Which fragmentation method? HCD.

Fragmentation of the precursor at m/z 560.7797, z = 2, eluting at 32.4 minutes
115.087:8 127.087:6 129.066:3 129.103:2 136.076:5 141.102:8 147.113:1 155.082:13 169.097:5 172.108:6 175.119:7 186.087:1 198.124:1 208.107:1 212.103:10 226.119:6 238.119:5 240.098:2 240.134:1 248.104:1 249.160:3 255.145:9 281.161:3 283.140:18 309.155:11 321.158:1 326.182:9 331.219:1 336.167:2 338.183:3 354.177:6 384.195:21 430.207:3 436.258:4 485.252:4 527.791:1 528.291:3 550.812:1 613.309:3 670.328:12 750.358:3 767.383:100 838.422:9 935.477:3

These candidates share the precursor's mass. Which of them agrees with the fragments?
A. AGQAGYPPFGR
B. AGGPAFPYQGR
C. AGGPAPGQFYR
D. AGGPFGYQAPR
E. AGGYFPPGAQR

AGGPAPGQFYR, labeled C.

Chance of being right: 0.99
Fragment annotation:
y6: 767.383
y6(2+): 384.195
b4: 283.140
internal GP: 155.082
y5: 670.328
internal GGP: 212.103
y7: 838.422
a5: 326.182
a4: 255.145
internal PA-CO: 141.102
y1: 175.119
internal GP-CO: 127.087
b5: 354.177
internal GPA: 226.119
internal PA: 169.097
imm Y: 136.076
y3: 485.252
y6-NH3: 750.358
y8: 935.477
b2: 129.066
y4: 613.309
internal PGQF: 430.207
y2: 338.183
b5-H2O: 336.167
y2-NH3: 321.158
b3: 186.087